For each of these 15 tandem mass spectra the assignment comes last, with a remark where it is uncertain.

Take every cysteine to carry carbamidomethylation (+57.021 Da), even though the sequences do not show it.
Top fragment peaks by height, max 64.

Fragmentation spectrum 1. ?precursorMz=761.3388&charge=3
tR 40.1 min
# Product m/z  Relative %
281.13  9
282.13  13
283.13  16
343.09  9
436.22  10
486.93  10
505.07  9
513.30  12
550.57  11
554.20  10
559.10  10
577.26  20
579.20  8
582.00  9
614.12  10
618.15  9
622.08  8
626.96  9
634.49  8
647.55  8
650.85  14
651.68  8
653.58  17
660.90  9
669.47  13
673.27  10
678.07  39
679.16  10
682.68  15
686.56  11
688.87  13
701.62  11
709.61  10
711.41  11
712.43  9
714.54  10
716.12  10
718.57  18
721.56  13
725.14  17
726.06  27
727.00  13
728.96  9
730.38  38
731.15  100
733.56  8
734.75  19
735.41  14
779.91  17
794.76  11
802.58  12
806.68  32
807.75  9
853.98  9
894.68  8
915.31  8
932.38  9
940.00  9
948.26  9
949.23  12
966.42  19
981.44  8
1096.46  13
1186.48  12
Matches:
1) R[+10.0083]GVITDQNSDGYCQTGTM[+15.9949]SR[+10.0083]	probable
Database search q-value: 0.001
What each peak is: 436.22 (b4) | 577.26 (y5) | 932.38 (b17++) | 966.42 (y8) | 981.44 (b9) | 1096.46 (b10) | 1186.48 (y10)

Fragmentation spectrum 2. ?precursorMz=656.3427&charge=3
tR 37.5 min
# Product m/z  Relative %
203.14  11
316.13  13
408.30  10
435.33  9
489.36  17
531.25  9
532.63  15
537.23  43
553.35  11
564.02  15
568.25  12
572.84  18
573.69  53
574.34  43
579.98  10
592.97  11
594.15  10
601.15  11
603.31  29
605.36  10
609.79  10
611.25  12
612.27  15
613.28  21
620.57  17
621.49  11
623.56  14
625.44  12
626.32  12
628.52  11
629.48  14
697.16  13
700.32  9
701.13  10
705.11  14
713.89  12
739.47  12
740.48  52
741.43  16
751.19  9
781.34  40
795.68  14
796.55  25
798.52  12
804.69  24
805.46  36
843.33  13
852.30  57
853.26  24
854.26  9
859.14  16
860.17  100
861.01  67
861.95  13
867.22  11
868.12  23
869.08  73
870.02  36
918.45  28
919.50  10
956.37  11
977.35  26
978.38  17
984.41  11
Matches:
1) MVQEAEK[+4.0251]YK[+4.0251]AEDEVQR[+6.0201]	secure
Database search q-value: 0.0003
What each peak is: 203.14 (a2) | 408.30 (y3) | 537.23 (y4) | 574.34 (y9++) | 705.11 (y11++) | 740.48 (y12++) | 781.34 (y6) | 852.30 (y7) | 853.26 (y7 13C) | 869.08 (y14++) | 918.45 (y15++) | 984.41 (y8)

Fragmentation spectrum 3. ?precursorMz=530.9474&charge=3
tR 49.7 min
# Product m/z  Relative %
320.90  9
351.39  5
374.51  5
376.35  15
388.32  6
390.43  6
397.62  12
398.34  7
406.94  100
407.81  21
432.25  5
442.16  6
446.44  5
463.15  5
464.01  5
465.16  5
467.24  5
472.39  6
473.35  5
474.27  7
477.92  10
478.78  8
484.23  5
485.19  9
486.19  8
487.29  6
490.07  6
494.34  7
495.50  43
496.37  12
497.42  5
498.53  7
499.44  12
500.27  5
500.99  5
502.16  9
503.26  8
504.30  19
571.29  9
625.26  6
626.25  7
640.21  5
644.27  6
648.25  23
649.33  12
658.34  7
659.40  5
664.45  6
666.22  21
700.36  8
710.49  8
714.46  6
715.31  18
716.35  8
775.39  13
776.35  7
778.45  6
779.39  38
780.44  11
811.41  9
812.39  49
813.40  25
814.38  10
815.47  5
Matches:
1) YNDK[+8.0142]HIPGSPFTAK[+8.0142]	secure
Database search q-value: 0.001
What each peak is: 406.94 (y8++) | 467.24 (b8++) | 474.27 (y4) | 571.29 (y5) | 648.25 (b5-H2O) | 649.33 (b5-H2O 13C) | 658.34 (y6) | 666.22 (b5) | 714.46 (y13++) | 715.31 (y7) | 716.35 (y7 13C) | 779.39 (b6) | 780.44 (b6 13C) | 812.39 (y8) | 813.40 (y8 13C)

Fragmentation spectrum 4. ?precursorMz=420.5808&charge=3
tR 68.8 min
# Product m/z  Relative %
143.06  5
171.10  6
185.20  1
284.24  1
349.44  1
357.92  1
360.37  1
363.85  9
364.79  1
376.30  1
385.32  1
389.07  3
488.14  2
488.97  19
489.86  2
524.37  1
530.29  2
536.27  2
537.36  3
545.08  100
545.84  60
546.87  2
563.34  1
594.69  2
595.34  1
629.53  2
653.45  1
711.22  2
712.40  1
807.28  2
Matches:
1) AVIFCLSADK[+4.0251]K[+4.0251]	uncertain
What each peak is: 143.06 (a2) | 171.10 (b2) | 363.85 (y9+++) | 488.97 (y8++) | 536.27 (y9-H2O++) | 545.08 (y9++)

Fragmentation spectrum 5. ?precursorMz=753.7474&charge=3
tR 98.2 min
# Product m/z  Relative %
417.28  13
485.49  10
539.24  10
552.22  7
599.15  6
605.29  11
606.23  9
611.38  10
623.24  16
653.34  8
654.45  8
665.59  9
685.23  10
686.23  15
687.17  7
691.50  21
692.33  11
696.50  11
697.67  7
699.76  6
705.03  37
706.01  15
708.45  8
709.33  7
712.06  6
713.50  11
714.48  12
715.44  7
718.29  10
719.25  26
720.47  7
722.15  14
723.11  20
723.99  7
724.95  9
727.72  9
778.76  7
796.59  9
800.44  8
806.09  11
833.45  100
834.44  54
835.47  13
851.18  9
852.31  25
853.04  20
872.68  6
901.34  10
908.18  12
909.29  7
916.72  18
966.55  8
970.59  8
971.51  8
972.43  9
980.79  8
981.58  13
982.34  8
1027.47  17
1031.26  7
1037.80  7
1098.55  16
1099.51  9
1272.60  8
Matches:
1) QGLEQFINK[+4.0251]VAGHPLAQNER[+6.0201]	secure
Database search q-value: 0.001
What each peak is: 417.28 (y7++) | 539.24 (b5-NH3) | 552.22 (y4) | 599.15 (y11++) | 605.29 (y5-H2O) | 623.24 (y5) | 665.59 (y12++) | 685.23 (b6-H2O) | 686.23 (b6-NH3 or y18-H2O+++) | 705.03 (b13-H2O++) | 718.29 (y6-H2O) | 719.25 (y6-NH3) | 833.45 (y7) | 834.44 (y7 13C) | 852.31 (y15++) | 916.72 (y16++) | 966.55 (b18-H2O++) | 970.59 (y8) | 1027.47 (y9) | 1037.80 (y18++) | 1098.55 (y10) | 1099.51 (y10 13C)

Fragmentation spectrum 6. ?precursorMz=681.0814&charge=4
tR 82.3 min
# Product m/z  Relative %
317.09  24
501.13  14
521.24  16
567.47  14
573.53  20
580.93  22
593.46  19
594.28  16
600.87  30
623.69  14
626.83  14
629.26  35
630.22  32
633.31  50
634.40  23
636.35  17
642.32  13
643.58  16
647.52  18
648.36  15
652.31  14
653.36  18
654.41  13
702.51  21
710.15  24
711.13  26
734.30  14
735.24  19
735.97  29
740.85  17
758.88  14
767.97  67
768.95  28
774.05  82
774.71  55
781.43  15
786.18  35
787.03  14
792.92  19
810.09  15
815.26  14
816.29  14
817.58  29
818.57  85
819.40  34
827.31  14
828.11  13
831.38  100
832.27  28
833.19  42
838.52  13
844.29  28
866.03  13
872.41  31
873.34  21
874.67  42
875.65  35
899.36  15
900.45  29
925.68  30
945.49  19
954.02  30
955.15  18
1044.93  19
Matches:
1) SHFEQWGTLTDCVVM[+15.9949]R[+10.0083]DPNTK[+8.0142]R[+10.0083]	secure
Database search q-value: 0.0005
What each peak is: 501.13 (b4) | 580.93 (y9++) | 629.26 (b5) | 633.31 (y5) | 634.40 (y5 13C) | 767.97 (y12++) | 781.43 (b13++) | 815.26 (b6) | 818.57 (y13++) | 833.19 (y20+++) | 872.41 (b7) | 873.34 (b7 13C) | 925.68 (y15++) | 954.02 (y16++) | 1044.93 (b17++)

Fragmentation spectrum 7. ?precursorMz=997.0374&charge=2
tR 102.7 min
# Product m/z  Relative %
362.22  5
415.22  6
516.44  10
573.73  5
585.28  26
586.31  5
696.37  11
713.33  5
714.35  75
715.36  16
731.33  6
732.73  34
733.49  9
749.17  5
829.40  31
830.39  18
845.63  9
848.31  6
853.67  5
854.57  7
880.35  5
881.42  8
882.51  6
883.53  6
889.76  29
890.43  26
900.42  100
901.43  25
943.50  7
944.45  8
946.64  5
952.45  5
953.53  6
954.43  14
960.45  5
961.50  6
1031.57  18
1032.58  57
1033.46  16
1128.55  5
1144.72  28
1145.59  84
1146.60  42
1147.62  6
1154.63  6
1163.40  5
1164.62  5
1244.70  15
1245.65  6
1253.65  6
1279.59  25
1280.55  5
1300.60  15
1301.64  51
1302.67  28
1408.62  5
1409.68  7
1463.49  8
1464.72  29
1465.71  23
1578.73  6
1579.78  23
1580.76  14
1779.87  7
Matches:
1) TIAQDYGVLK[+4.0251]ADEGISFR[+6.0201]	secure
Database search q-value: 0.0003
What each peak is: 415.22 (y3) | 585.28 (y5) | 586.31 (y5 13C) | 696.37 (y6-H2O) | 714.35 (y6) | 715.36 (y6 13C) | 731.33 (b7-H2O) | 732.73 (y13++) | 749.17 (b7) | 829.40 (y7) | 845.63 (y15-H2O++) | 848.31 (b8) | 854.57 (y15++) | 889.76 (y16++) | 900.42 (y8) | 901.43 (y8 13C) | 943.50 (b9-H2O) | 944.45 (b9-NH3) | 946.64 (y17++) | 961.50 (b9) | 1032.58 (y9) | 1033.46 (y9 13C) | 1128.55 (y10-NH3) | 1145.59 (y10) | 1146.60 (y10 13C) | 1164.62 (b11) | 1244.70 (y11) | 1245.65 (y11 13C) | 1279.59 (b12) | 1280.55 (b12 13C) | 1301.64 (y12) | 1302.67 (y12 13C) | 1408.62 (b13) | 1464.72 (y13) | 1465.71 (b14) | 1578.73 (b15) | 1579.78 (y14) | 1580.76 (y14 13C)

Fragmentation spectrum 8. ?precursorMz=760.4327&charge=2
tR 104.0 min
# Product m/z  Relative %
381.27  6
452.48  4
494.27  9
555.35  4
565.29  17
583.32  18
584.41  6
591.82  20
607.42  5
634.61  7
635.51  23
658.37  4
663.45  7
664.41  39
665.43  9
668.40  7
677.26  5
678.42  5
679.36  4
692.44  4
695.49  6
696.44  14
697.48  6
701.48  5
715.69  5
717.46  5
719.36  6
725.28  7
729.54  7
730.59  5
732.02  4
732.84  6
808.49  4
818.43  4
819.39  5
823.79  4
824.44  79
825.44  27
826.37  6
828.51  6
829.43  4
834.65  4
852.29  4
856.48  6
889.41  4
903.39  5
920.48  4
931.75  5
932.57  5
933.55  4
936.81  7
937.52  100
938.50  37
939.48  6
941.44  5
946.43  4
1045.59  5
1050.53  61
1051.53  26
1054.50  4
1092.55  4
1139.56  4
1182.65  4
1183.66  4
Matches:
1) SYSK[+4.0251]LLCGLLAER[+6.0201]	secure
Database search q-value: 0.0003
What each peak is: 381.27 (y3) | 494.27 (y4) | 555.35 (a5) | 565.29 (b5-H2O) | 583.32 (b5) | 584.41 (b5 13C) | 591.82 (y10++) | 607.42 (y5) | 635.51 (y11++) | 664.41 (y6) | 665.43 (y6 13C) | 668.40 (a6) | 696.44 (b6) | 697.48 (b6 13C) | 824.44 (y7) | 825.44 (y7 13C) | 856.48 (b7) | 920.48 (y8-NH3) | 937.52 (y8) | 938.50 (y8 13C) | 1050.53 (y9) | 1051.53 (y9 13C) | 1139.56 (b10)

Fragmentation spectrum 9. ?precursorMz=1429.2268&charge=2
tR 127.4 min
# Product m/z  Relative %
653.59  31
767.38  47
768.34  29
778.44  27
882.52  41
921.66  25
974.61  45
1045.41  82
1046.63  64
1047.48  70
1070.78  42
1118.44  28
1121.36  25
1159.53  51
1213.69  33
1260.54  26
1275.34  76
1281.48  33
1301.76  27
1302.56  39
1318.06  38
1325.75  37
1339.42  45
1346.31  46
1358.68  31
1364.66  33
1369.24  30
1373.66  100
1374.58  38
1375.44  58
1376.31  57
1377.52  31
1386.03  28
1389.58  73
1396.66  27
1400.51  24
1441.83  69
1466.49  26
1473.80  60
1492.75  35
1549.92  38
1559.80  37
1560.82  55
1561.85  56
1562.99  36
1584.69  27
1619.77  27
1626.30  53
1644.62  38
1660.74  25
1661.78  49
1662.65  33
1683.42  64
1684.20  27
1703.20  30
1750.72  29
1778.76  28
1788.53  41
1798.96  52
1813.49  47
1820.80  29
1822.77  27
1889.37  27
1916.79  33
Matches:
1) VTELQQQPLCTSVNTIYDNAVQGLR[+10.0083]	probable
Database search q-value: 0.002
What each peak is: 653.59 (y6) | 767.38 (y7) | 768.34 (y7 13C) | 882.52 (y8) | 1045.41 (y9) | 1281.48 (b11-NH3) | 1373.66 (y12) | 1374.58 (y12 13C) | 1559.80 (y14) | 1660.74 (y15) | 1820.80 (y16)

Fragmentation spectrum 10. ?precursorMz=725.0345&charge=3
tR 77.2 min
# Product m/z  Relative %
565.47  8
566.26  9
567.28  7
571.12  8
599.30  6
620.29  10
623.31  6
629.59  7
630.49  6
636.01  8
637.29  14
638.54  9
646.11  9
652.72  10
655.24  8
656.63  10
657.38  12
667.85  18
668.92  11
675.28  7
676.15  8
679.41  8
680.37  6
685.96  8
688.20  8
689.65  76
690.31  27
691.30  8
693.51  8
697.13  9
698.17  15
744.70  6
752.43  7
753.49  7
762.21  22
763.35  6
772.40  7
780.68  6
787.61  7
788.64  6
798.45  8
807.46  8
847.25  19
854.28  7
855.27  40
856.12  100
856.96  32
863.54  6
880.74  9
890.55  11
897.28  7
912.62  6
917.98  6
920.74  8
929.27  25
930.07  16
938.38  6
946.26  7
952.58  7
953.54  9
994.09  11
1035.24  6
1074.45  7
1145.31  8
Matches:
1) DAEM[+15.9949]PATEK[+4.0251]DLAEDAPWK[+4.0251]K[+4.0251]	secure
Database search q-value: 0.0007
What each peak is: 566.26 (y4) | 571.12 (y15+++) | 620.29 (y16+++ or y5-NH3) | 637.29 (y5) | 752.43 (y6) | 807.46 (y14++) | 856.12 (y15++) | 863.54 (y7-H2O) | 952.58 (y8) | 994.09 (y17++)

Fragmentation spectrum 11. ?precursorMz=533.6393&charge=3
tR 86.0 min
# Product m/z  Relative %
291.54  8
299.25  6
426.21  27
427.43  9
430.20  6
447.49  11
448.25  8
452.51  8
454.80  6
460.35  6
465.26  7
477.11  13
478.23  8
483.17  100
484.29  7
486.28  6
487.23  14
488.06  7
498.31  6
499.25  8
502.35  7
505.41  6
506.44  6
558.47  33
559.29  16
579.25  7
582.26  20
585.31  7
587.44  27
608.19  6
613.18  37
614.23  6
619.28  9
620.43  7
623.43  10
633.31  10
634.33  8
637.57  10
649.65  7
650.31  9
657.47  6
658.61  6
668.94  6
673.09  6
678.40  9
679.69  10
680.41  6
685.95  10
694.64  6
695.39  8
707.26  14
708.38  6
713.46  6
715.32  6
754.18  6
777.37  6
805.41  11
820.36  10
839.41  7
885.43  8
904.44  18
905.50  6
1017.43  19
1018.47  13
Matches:
1) K[+4.0251]SDIDEIVLVGGSTR[+6.0201]	secure
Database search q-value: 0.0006
What each peak is: 426.21 (y4) | 430.20 (b4-H2O) | 465.26 (y5-H2O) | 483.17 (y5) | 484.29 (y5 13C) | 558.47 (b10++) | 582.26 (y6) | 587.44 (b11++) | 633.31 (y12++) | 650.31 (b13-H2O++) | 695.39 (y7) | 805.41 (b7) | 904.44 (b8) | 905.50 (b8 13C) | 1017.43 (b9) | 1018.47 (b9 13C)

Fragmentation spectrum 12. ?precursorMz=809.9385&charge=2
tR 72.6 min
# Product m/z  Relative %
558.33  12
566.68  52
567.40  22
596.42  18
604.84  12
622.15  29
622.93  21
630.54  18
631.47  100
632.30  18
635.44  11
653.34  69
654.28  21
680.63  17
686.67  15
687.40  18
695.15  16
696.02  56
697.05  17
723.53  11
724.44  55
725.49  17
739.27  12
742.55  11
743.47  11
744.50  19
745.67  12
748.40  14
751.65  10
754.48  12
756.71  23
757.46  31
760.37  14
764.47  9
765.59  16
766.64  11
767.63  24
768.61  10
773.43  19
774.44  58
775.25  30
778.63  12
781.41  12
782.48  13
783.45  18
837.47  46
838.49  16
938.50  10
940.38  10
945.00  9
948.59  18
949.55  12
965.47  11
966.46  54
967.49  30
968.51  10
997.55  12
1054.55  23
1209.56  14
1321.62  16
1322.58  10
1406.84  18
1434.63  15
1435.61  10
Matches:
1) VEEER[+10.0083]ELAGQGLLR[+10.0083]	secure
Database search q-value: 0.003
What each peak is: 566.68 (y10++) | 596.42 (y5) | 631.47 (y11++) | 653.34 (y6) | 654.28 (y6 13C) | 696.02 (y12++) | 724.44 (y7) | 725.49 (y7 13C) | 760.37 (y13++) | 837.47 (y8) | 838.49 (y8 13C) | 938.50 (a8) | 966.46 (y9 or b8) | 1321.62 (b12) | 1322.58 (b12 13C) | 1434.63 (b13) | 1435.61 (b13 13C)

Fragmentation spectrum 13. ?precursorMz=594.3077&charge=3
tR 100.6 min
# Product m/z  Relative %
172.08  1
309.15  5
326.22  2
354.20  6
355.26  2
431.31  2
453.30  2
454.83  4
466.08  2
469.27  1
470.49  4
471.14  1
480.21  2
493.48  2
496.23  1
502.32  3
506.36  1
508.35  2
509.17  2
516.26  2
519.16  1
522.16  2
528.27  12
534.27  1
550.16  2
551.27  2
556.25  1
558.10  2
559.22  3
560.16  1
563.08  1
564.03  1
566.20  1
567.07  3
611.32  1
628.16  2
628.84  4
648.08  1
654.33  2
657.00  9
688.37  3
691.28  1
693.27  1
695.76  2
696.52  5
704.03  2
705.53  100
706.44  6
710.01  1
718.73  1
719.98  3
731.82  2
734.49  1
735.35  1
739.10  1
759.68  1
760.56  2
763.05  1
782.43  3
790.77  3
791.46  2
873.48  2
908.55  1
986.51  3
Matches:
1) EAGNPGSLFGYSVALHR[+6.0201]	secure
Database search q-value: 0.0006
What each peak is: 354.20 (b4-H2O) | 355.26 (b4-H2O 13C) | 454.83 (y8++) | 502.32 (y4) | 528.27 (y9++) | 657.00 (y12++) | 688.37 (y6) | 696.52 (y13-H2O++) | 705.53 (y13++) | 790.77 (y15++)

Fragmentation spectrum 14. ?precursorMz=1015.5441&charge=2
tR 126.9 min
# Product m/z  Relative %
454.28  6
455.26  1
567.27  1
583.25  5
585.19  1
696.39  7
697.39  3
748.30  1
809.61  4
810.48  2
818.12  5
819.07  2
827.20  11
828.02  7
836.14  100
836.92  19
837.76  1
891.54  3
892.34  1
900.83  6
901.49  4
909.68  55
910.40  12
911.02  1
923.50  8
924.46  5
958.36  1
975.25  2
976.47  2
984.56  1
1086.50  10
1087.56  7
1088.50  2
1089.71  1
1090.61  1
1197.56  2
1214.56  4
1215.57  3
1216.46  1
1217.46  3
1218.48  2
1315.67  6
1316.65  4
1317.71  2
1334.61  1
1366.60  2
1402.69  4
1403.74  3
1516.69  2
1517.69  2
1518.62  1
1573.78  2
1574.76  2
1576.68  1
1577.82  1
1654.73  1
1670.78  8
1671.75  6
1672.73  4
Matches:
1) VLFPGNSTQYNILEGLEK[+8.0142]	secure
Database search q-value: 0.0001
What each peak is: 454.28 (y4) | 455.26 (y4 13C) | 583.25 (y5) | 696.39 (y6) | 809.61 (y7) | 810.48 (y7 13C) | 827.20 (y15-H2O++) | 836.14 (y15++) | 909.68 (y16++) | 923.50 (y8) | 924.46 (y8 13C) | 1086.50 (y9) | 1087.56 (y9 13C) | 1214.56 (y10) | 1215.57 (y10 13C) | 1315.67 (y11) | 1334.61 (b12) | 1402.69 (y12) | 1403.74 (y12 13C) | 1516.69 (y13) | 1517.69 (y13 13C) | 1573.78 (y14) | 1574.76 (y14 13C) | 1670.78 (y15) | 1671.75 (y15 13C)

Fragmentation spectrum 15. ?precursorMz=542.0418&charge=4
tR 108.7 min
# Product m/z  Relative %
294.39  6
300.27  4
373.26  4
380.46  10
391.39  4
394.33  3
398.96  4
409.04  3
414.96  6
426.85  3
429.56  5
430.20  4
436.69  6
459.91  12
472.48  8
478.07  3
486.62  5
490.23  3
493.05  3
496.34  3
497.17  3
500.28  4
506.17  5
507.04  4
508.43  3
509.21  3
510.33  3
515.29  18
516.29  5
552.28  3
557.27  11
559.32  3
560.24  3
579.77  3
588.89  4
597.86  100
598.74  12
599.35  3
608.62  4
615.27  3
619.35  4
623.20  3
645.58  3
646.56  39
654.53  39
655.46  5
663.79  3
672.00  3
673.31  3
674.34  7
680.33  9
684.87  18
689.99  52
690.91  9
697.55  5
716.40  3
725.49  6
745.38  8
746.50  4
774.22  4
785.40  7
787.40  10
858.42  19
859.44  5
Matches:
1) LDLR[+6.0201]DPAALFETHGAEEIR[+6.0201]	secure
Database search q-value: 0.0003
What each peak is: 459.91 (y8++) | 515.29 (y9-H2O++ or b14+++) | 552.28 (y4) | 597.86 (y10++) | 619.35 (b5) | 646.56 (y17+++) | 654.53 (y11++) | 680.33 (y6) | 684.87 (y18+++) | 689.99 (y12++) | 716.40 (b6) | 787.40 (b7) | 858.42 (b8) | 859.44 (b8 13C)

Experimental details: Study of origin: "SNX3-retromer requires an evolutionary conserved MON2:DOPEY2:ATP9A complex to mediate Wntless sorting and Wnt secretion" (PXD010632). Sample from Homo sapiens. The sample: strain: RPE-1; material: cell lysate; extract: GFP nanotrap immunoprecipitation; silac channels: GFP (light), GFP-SNX3 (medium), GFP-SNX12 (heavy). Digestion enzyme: trypsin. Fragmentation: CID; instrument: LTQ Orbitrap Velos. MS2 resolution: low (0.5 m/z tolerance).